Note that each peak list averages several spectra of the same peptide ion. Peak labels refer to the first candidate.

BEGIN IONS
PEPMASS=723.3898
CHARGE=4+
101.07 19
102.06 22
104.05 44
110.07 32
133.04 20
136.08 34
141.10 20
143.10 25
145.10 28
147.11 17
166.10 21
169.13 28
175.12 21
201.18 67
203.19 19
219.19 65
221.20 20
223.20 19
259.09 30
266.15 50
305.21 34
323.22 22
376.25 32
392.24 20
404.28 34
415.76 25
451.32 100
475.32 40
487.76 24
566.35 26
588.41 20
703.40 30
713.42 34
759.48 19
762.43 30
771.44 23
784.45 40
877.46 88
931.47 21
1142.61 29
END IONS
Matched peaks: y1 451.32, b1 376.25, b2 475.32, b3 588.41, b5 759.48, Q immonium 101.07, E immonium 102.06, M immonium 104.05, H immonium 110.07, C(cam) immonium 133.04, whole tag 305.21
Assignment: (+304.21)-AVLGNAANEEIMQLAHLEC(+57.02)AK(+304.21) (90%)
Modified residues: an iTRAQ 8-plex tag on the N-terminus, carbamidomethylation on C19 and an iTRAQ 8-plex tag on K21; Theoretical neutral mass: 2889.5302 Da; Share of listed intensity explained: 30%; Bond coverage: 5 of 20; Organism: Escherichia coli

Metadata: The sample was taken from Escherichia coli. Precursor fragmentation: HCD.